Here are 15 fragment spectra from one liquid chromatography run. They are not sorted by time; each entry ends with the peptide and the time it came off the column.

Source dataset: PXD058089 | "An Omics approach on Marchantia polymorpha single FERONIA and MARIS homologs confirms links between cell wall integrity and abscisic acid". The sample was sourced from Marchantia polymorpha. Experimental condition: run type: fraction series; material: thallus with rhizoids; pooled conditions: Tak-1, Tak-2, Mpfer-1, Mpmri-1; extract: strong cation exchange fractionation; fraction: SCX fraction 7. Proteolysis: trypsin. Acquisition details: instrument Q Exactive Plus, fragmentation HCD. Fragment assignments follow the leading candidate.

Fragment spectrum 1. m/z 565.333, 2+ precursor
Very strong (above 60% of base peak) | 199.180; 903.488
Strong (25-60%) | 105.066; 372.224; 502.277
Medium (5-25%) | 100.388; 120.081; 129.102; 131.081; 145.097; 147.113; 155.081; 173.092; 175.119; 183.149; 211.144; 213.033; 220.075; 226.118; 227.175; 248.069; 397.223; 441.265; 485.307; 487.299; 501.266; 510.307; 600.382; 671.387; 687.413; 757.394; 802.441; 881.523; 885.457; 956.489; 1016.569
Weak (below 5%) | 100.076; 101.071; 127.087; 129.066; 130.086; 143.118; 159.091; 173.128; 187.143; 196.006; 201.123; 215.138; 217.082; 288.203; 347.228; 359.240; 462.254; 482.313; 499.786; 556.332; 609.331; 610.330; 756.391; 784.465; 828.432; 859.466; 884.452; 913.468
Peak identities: 175.119: y1 +R; 288.203: y2 +I; 359.240: y3 +A; 487.299: y4 +Q; 600.382: y5 +L; 687.413: y6 +S; 802.441: y7 +D; 903.488: y8 +T; 1016.569: y9 +I; 227.175: b2 +II; 499.786: y9-H2O++; 199.180: a2; 556.332: parent-H2O++; 173.128: int. SL-CO; 187.143: int. IT-CO; 201.123: int. SL; 215.138: int. IT; 217.082: int. TD; 101.071: Imm-Q
Top candidate: IITDSLQAIR
Confidence: firm, 99%
RT (min): 68.5

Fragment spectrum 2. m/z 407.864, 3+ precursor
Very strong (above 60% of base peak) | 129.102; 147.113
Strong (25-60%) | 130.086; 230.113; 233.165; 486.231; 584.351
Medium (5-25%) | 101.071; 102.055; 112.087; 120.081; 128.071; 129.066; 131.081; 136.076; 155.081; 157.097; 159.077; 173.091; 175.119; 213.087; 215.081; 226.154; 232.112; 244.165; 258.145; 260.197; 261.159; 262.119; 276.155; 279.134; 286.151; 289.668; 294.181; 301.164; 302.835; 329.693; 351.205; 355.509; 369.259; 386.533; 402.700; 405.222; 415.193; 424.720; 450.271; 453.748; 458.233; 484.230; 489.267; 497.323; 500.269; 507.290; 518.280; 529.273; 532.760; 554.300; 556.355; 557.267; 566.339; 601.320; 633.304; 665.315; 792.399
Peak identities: 147.113: y1 +K; 276.155: y2 +E; 518.280: y4 +EL; 665.315: y5 +M[Oxidation]; 286.151: b2 +RE; 415.193: b3 +E; 486.231: b4 +A; 557.267: b5 +A; 279.134: b5++; 129.102: y1-H2O; 130.086: y1-NH3; 258.145: y2-H2O; 500.269: y4-H2O; 601.320: y5-CH4SO; 458.233: a4; 529.273: a5; 386.533: parent-CH4SO+++; 102.055: Imm-E; 112.087: Imm-R-NH3
Top candidate: REEAAM[Oxidation]ELEK
Confidence: firm, 99%
RT (min): 16.8

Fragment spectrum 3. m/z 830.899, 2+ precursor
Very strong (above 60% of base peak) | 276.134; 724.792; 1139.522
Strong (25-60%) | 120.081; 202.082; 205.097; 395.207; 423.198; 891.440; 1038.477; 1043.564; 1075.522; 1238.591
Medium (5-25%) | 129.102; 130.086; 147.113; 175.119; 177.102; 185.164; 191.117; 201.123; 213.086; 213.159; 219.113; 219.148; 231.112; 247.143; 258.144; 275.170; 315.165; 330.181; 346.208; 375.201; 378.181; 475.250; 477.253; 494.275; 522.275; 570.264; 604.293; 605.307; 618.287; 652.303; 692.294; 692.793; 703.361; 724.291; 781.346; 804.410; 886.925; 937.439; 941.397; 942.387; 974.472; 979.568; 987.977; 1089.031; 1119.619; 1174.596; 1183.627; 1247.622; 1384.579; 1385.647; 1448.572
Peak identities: 147.113: y1 +K; 275.170: y2 +Q; 346.208: y3 +A; 475.250: y4 +E; 604.293: y5 +E; 703.361: y6 +V; 804.410: y7 +T; 891.440: y8 +S; 1038.477: y9 +M[Oxidation]; 1139.522: y10 +T; 570.264: y10++; 1238.591: y11 +V; 1385.647: y12 +F; 205.097: b2 +GF; 276.134: b3 +A; 423.198: b4 +F; 522.275: b5 +V; 129.102: y1-H2O; 130.086: y1-NH3; 258.144: y2-NH3; 974.472: y9-CH4SO; 1075.522: y10-CH4SO; 1174.596: y11-CH4SO; 605.307: b6-H2O; 177.102: a2; 395.207: a4; 494.275: a5; 191.117: int. FA-CO; 201.123: int. VT; 219.113: int. FA; 219.148: int. FV-CO; 247.143: int. FV; 120.081: Imm-F
Top candidate: GFAFVTM[Oxidation]STVEEAQK
Confidence: firm, 99%
RT (min): 74.2

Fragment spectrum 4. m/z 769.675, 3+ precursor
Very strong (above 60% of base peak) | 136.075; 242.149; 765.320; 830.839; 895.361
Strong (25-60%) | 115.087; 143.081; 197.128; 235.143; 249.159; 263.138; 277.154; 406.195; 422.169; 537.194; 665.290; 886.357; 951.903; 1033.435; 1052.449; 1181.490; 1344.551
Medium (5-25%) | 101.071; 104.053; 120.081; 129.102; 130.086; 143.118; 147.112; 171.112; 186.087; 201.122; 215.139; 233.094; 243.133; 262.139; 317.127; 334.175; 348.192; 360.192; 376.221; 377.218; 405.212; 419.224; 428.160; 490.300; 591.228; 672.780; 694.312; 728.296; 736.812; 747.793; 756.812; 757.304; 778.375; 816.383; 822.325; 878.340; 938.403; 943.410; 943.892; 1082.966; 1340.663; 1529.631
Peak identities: 147.112: y1 +K; 262.139: y2 +D; 422.169: y3 +C[Carbamidomethyl]; 537.194: y4 +D; 665.290: y5 +K; 938.403: y7 +C[Carbamidomethyl]I; 1052.449: y8 +N; 1181.490: y9 +E; 1344.551: y10 +Y; 672.780: y10++; 736.812: y11++ +Q; 765.320: y12++ +G; 830.839: y13++ +M; 895.361: y14++ +E; 951.903: y15++ +L; 1033.435: y16++ +Y; 1082.966: y17++ +V; 143.081: b2 +AA; 242.149: b3 +V; 405.212: b4 +Y; 778.375: b7 +LEM; 1529.631: b13; 129.102: y1-H2O; 130.086: y1-NH3; 728.296: y11-NH3++; 756.812: y12-NH3++; 822.325: y13-NH3++; 886.357: y14-H2O++; 115.087: a2; 377.218: a4; 143.118: int. AV-CO; 171.112: int. AV; 186.087: int. GQ; 215.139: int. LE-CO; 235.143: int. VY-CO; 243.133: int. LE; 249.159: int. YL-CO; 263.138: int. VY; 277.154: int. YL; 317.127: int. MGQ; 334.175: int. AVY; 376.221: int. VYL; 406.195: int. YLE; 101.071: Imm-Q; 104.053: Imm-M; 136.075: Imm-Y
Top candidate: AAVYLEMGQYENC[Carbamidomethyl]IKDC[Carbamidomethyl]DK
Confidence: firm, 99%
RT (min): 76.7

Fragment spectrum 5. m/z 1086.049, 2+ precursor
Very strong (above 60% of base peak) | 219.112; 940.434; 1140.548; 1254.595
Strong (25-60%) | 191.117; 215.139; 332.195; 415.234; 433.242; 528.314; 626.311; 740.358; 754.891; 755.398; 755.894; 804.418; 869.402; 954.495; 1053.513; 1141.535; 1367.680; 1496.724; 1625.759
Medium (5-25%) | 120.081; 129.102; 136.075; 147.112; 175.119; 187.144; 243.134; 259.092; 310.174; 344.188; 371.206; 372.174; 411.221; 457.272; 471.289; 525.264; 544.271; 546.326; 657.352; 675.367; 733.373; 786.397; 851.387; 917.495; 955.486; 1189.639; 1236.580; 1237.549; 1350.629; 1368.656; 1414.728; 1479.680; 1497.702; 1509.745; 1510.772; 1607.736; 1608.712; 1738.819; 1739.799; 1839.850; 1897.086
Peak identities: 147.112: y1 +K; 310.174: y2 +Y; 411.221: y3 +T; 525.264: y4 +N; 626.311: y5 +T; 740.358: y6 +N; 869.402: y7 +E; 940.434: y8 +A; 1053.513: y9 +L; 1140.548: y10 +S; 1254.595: y11 +N; 1367.680: y12 +L; 1496.724: y13 +E; 1625.759: y14 +E; 1738.819: y15 +L; 219.112: b2 +AF; 332.195: b3 +L; 433.242: b4 +T; 546.326: b5 +L; 675.367: b6 +E; 804.418: b7 +E; 917.495: b8 +L; 129.102: y1-H2O; 851.387: y7-H2O; 1236.580: y11-H2O; 1237.549: y11-NH3; 1350.629: y12-NH3; 1479.680: y13-NH3; 1607.736: y14-H2O; 1608.712: y14-NH3; 415.234: b4-H2O; 528.314: b5-H2O; 657.352: b6-H2O; 786.397: b7-H2O; 191.117: a2; 187.144: int. LT-CO; 215.139: int. LT; 243.134: int. LE; 259.092: int. EE; 372.174: int. LEE; 120.081: Imm-F; 136.075: Imm-Y
Top candidate: AFLTLEELNSLAENTNTYK
Confidence: firm, 99%
RT (min): 92.2

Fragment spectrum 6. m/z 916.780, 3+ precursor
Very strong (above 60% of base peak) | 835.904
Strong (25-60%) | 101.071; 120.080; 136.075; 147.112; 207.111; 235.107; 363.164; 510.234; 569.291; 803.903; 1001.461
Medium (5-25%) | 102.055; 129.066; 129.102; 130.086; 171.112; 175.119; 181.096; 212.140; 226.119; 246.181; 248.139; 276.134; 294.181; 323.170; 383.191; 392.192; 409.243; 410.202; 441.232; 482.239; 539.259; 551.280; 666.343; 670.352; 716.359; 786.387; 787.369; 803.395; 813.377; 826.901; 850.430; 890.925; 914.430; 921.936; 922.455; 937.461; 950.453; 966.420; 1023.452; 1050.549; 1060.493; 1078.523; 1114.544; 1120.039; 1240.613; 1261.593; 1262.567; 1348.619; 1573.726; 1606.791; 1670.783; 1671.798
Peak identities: 147.112: y1 +K; 246.181: y2 +V; 409.243: y3 +Y; 666.343: y5 +EQ; 813.377: y6 +M[Oxidation]; 914.430: y7 +T; 1001.461: y8 +S; 1114.544: y9 +L; 1261.593: y10 +F; 1348.619: y11 +S; 1573.726: y13 +PQ; 787.369: y13++; 1670.783: y14 +P; 835.904: y14++; 1120.039: y19++; 235.107: b2 +SF; 363.164: b3 +Q; 510.234: b4 +F; 950.453: b8; 1078.523: b9 +Q; 129.102: y1-H2O; 130.086: y1-NH3; 850.430: y7-CH4SO; 937.461: y8-CH4SO; 803.903: y14-CH4SO++; 826.901: y14-H2O++; 890.925: y15-H2O++; 803.395: b7-H2O; 1060.493: b9-H2O; 207.111: a2; 482.239: a4; 226.119: int. QP; 248.139: int. FQ-CO; 276.134: int. FQ; 323.170: int. QPP; 410.202: int. PPQS; 441.232: int. PTLE; 569.291: int. PTLEQ; 670.352: int. PPQSFL; 101.071: Imm-Q; 102.055: Imm-E; 120.080: Imm-F; 136.075: Imm-Y; 1671.798: y14 isotope
Top candidate: SFQFPTLEQPPQSFLSTM[Oxidation]EQYVK
Confidence: firm, 99%
RT (min): 91.9

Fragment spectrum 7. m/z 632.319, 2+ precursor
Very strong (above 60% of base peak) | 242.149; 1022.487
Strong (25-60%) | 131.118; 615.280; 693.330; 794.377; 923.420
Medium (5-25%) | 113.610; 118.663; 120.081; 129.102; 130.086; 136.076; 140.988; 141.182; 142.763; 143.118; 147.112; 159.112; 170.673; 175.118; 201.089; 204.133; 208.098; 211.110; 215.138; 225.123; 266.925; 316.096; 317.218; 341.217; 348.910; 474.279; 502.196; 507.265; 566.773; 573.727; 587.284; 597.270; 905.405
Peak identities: 175.118: y1 +R; 507.265: y4 +GQF; 693.330: y6 +GE; 794.377: y7 +T; 923.420: y8 +E; 1022.487: y9 +V; 242.149: b2 +LQ; 341.217: b3 +V; 905.405: y8-H2O; 566.773: y10-H2O++; 225.123: b2-NH3; 120.081: Imm-F
Top candidate: LQVETGEGQFR
Confidence: firm, 99%
RT (min): 49.5

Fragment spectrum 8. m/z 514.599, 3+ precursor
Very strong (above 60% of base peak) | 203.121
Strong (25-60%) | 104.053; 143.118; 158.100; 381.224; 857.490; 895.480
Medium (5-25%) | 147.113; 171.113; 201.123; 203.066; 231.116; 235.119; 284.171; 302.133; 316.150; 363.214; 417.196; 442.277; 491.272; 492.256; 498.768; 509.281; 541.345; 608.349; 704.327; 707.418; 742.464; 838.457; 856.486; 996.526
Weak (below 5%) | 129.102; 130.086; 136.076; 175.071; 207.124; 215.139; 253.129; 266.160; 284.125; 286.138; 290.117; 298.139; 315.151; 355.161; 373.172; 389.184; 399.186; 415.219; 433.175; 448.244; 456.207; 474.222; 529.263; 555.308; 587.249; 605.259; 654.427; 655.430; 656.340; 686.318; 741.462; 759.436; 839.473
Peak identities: 147.113: y1 +K; 284.171: y2 +H; 381.224: y3 +P; 509.281: y4 +Q; 608.349: y5 +V; 707.418: y6 +V; 838.457: y7 +M; 895.480: y8 +G; 448.244: y8++; 996.526: y9 +T; 498.768: y9++; 555.308: y10++ +L; 656.340: y12++ +SD; 231.116: b2 +MV; 433.175: b4 +SD; 704.327: b7 +LTG; 129.102: y1-H2O; 130.086: y1-NH3; 266.160: y2-H2O; 363.214: y3-H2O; 491.272: y4-H2O; 492.256: y4-NH3; 686.318: b7-H2O; 203.121: a2; 175.071: int. SD-CO; 203.066: int. SD; 207.124: int. PH-CO; 215.139: int. LT; 235.119: int. PH; 284.125: int. VSD-H2O; 290.117: int. TGM; 298.139: int. SDL-H2O; 302.133: int. VSD; 316.150: int. SDL; 389.184: int. TGMV; 415.219: int. VSDL; 417.196: int. SDLT; 104.053: Imm-M
Top candidate: MVSDLTGMVVQPHK
Confidence: firm, 99%
Probable second peptide in the scan: AVDSLVPIGR/2 at m/z 513.80, with 171.113: b2; 286.138: b3; 373.172: b4; 442.277: y4; 541.345: y5; 654.427: y6; 741.462: y7; 856.486: y8
RT (min): 66.9

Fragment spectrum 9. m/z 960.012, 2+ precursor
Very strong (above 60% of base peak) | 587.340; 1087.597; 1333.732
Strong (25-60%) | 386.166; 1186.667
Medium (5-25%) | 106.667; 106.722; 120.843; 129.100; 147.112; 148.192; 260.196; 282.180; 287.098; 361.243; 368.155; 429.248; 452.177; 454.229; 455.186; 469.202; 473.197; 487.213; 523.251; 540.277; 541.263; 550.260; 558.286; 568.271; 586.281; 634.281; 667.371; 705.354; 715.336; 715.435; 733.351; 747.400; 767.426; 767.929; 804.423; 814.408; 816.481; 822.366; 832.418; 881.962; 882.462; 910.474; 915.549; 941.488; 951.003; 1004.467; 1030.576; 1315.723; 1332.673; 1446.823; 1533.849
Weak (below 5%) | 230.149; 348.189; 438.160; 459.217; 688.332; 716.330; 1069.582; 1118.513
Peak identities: 147.112: y1 +K; 260.196: y2 +L; 361.243: y3 +T; 587.340: y5 +PE; 715.435: y6 +K; 816.481: y7 +T; 915.549: y8 +V; 1030.576: y9 +D; 1087.597: y10 +G; 1186.667: y11 +V; 1333.732: y12 +F; 667.371: y12++; 1446.823: y13 +I; 1533.849: y14 +S; 767.426: y14++; 881.962: y17++ +GGD; 910.474: y18++ +G; 386.166: b5; 473.197: b6 +S; 586.281: b7 +I; 733.351: b8 +F; 832.418: b9 +V; 1004.467: b11 +GD; 1332.673: b14 +VTK; 1069.582: y10-H2O; 1315.723: y12-H2O; 368.155: b5-H2O; 455.186: b6-H2O; 568.271: b7-H2O; 715.336: b8-H2O; 814.408: b9-H2O; 129.100: a2; 558.286: a7; 705.354: a8; 804.423: a9; 951.003: parent-H2O++; 230.149: int. TK; 287.098: int. GGGD; 348.189: int. SIF; 767.929: y14++ isotope; 882.462: y17++ isotope
Top candidate: VGGGDSIFVGDVTKPETLK
Confidence: firm, 99%
RT (min): 74.2

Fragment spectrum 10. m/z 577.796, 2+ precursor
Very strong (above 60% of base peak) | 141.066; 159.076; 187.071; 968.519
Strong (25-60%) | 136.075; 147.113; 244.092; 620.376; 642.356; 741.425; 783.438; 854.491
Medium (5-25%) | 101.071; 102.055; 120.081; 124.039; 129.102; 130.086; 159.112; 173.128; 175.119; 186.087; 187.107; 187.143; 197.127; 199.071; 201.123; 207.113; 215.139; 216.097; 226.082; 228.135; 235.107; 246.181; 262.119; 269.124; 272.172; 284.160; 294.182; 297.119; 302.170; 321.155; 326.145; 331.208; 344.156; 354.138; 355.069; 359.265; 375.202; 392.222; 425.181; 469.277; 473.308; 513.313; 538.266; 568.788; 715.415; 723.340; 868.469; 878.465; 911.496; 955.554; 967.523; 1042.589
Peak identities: 147.113: y1 +K; 246.181: y2 +V; 359.265: y3 +L; 473.308: y4 +N; 620.376: y5 +F; 783.438: y6 +Y; 392.222: y6++; 911.496: y8 +GA; 968.519: y9 +G; 187.071: b2 +GE; 244.092: b3 +G; 129.102: y1-H2O; 130.086: y1-NH3; 226.082: b3-H2O; 354.138: b5-H2O; 159.076: a2; 216.097: a3; 568.788: parent-H2O++; 186.087: int. GGA; 207.113: int. AY-CO; 228.135: int. NL; 235.107: int. AY; 262.119: int. FN; 375.202: int. FNL; 425.181: int. YFN; 538.266: int. YFNL; 102.055: Imm-E; 120.081: Imm-F; 136.075: Imm-Y
Top candidate: GEGGAYFNLVK
Confidence: firm, 99%
Probable second peptide in the scan: LSTLVEQLPR/2 at m/z 578.34, with 175.119: y1; 201.123: b2; 272.172: y2; 302.170: b3; 513.313: y4; 642.356: y5; 741.425: y6; 955.554: y8; 1042.589: y9
RT (min): 70.1

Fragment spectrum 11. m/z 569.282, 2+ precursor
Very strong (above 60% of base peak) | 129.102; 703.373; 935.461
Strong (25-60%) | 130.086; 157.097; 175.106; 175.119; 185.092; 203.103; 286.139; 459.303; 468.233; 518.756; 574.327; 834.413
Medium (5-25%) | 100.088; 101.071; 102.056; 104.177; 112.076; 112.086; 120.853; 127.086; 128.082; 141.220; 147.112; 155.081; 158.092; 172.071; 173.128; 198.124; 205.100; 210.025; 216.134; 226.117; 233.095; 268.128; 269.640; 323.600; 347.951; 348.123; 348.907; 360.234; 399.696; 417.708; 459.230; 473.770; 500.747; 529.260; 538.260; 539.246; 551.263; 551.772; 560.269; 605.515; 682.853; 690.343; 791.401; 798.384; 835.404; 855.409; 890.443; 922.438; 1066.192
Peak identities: 175.119: y1 +R; 360.234: y3 +GK; 459.303: y4 +V; 574.327: y5 +D; 703.373: y6 +E; 834.413: y7 +M; 417.708: y7++; 935.461: y8 +T; 468.233: y8++; 518.756: y9++ +T; 203.103: b2 +TT; 158.092: y1-NH3; 459.230: y8-H2O++; 185.092: b2-H2O; 286.139: b3-H2O; 175.106: a2; 560.269: parent-H2O++; 129.102: int. VG-CO; 157.097: int. VG; 205.100: int. TM-CO; 233.095: int. TM; 102.056: Imm-E; 112.086: Imm-R-NH3
Top candidate: TTTMEDVGKR
Confidence: firm, 99%
RT (min): 19.0

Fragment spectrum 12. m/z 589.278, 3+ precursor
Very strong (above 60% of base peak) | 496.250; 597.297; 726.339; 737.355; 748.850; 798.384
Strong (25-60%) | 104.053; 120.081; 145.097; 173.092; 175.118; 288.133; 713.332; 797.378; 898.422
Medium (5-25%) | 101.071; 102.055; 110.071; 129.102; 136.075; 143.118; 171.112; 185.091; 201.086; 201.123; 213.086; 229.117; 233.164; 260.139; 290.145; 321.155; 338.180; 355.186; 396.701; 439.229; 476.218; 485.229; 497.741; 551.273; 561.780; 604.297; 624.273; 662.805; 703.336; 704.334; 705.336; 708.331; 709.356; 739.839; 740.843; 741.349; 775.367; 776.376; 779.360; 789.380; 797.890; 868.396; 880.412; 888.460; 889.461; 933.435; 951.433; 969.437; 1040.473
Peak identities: 175.118: y1 +R; 338.180: y2 +Y; 439.229: y3 +T; 496.250: y4 +G; 597.297: y5 +T; 726.339: y6 +E; 797.378: y7 +A; 898.422: y8 +T; 624.273: b6; 737.355: b7 +I; 868.396: b8 +M; 969.437: b9 +T; 485.229: b9++; 1040.473: b10 +A; 321.155: y2-NH3; 290.145: y5-H2O++; 708.331: y6-H2O; 779.360: y7-H2O; 880.412: y8-H2O; 951.433: b9-H2O; 476.218: b9-H2O++; 709.356: a7; 143.118: int. GI-CO; 145.097: int. TA-CO; 171.112: int. GI; 173.092: int. TA; 201.086: int. AE; 101.071: Imm-Q; 102.055: Imm-E; 104.053: Imm-M; 110.071: Imm-H; 136.075: Imm-Y
Top candidate: VQDHSGIMTAETGTYR
Confidence: firm, 99%
RT (min): 44.3

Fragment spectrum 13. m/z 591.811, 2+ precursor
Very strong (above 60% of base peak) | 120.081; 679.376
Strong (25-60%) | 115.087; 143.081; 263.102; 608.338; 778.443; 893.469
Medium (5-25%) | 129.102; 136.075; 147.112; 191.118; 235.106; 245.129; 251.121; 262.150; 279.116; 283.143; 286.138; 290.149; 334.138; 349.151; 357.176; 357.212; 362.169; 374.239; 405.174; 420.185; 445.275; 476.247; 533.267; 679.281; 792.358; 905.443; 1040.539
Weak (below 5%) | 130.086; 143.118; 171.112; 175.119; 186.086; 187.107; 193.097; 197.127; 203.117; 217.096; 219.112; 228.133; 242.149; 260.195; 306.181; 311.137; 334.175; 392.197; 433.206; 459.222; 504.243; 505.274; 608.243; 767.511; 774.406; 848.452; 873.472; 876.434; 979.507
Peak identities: 147.112: y1 +K; 260.195: y2 +I; 374.239: y3 +N; 445.275: y4 +A; 608.338: y5 +Y; 679.376: y6 +A; 778.443: y7 +V; 893.469: y8 +D; 1040.539: y9 +F; 143.081: b2 +AA; 290.149: b3 +F; 405.174: b4 +D; 504.243: b5 +V; 129.102: y1-H2O; 130.086: y1-NH3; 357.212: y3-NH3; 115.087: a2; 476.247: a5; 143.118: int. VA-CO; 171.112: int. VA; 186.086: int. AN; 191.118: int. AF-CO; 219.112: int. AF; 228.133: int. NI; 235.106: int. AY; 263.102: int. FD; 286.138: int. DVA; 334.138: int. AFD; 334.175: int. VAY; 349.151: int. YAN; 362.169: int. FDV; 420.185: int. AYAN; 433.206: int. AFDV; 120.081: Imm-F; 136.075: Imm-Y
Top candidate: AAFDVAYANIK
Confidence: firm, 99%
Probable second peptide in the scan: FMIIAC[Carbamidomethyl]ADSR/2 at m/z 592.28, with 175.119: y1; 262.150: y2; 279.116: b2; 392.197: b3; 608.243: y5; 679.281: y6; 905.443: y8
RT (min): 71.9

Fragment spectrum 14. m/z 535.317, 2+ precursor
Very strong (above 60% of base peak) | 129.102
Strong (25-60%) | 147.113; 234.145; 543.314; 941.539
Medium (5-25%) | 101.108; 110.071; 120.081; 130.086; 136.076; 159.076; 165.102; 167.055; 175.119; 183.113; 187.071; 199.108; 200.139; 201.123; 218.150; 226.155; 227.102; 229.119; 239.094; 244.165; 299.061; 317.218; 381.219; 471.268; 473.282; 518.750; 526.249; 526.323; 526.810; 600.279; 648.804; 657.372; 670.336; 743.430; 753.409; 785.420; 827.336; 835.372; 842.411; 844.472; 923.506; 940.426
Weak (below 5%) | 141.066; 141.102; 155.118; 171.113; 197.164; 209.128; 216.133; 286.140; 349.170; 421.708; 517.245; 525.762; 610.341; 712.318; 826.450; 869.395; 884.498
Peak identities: 147.113: y1 +K; 218.150: y2 +A; 317.218: y3 +V; 543.314: y5 +PE; 743.430: y7 +SI; 844.472: y8 +T; 941.539: y9 +P; 471.268: y9++; 226.155: b2 +KP; 753.409: b7; 129.102: y1-H2O; 130.086: y1-NH3; 200.139: y2-H2O; 201.123: y2-NH3; 209.128: b2-NH3; 101.108: a1; 286.140: int. PTS
Top candidate: KPTSIPEVAK
Confidence: firm, 99%
RT (min): 28.5

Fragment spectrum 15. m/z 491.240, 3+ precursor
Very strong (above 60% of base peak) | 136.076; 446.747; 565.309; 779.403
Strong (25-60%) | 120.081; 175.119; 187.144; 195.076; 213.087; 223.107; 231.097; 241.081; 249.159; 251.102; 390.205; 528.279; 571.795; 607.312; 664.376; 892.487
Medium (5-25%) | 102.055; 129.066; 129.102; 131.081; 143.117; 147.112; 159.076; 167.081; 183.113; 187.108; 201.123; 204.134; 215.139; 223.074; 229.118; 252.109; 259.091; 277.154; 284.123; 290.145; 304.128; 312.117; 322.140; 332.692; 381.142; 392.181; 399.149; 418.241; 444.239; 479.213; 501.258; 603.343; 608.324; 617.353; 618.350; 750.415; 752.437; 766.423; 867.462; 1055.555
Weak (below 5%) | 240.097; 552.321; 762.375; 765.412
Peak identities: 175.119: y1 +R; 290.145: y2 +D; 418.241: y3 +K; 565.309: y4 +F; 664.376: y5 +V; 332.692: y5++; 779.403: y6 +D; 390.205: y6++; 892.487: y7 +L; 446.747: y7++; 1055.555: y8 +Y; 528.279: y8++; 571.795: y9++ +S; 607.312: y10++ +A; 259.091: b2 +EE; 762.375: y6-NH3; 241.081: b2-H2O; 312.117: b3-H2O; 399.149: b4-H2O; 102.055: a1; 231.097: a2; 131.081: int. AS-CO; 159.076: int. AS; 201.123: int. LD-CO; 223.107: int. SY-CO; 229.118: int. LD; 249.159: int. YL-CO; 251.102: int. SY; 277.154: int. YL; 304.128: int. ASY-H2O; 322.140: int. ASY; 392.181: int. YLD; 479.213: int. SYLD; 120.081: Imm-F; 136.076: Imm-Y
Top candidate: EEASYLDVFKDR
Confidence: firm, 99%
RT (min): 75.1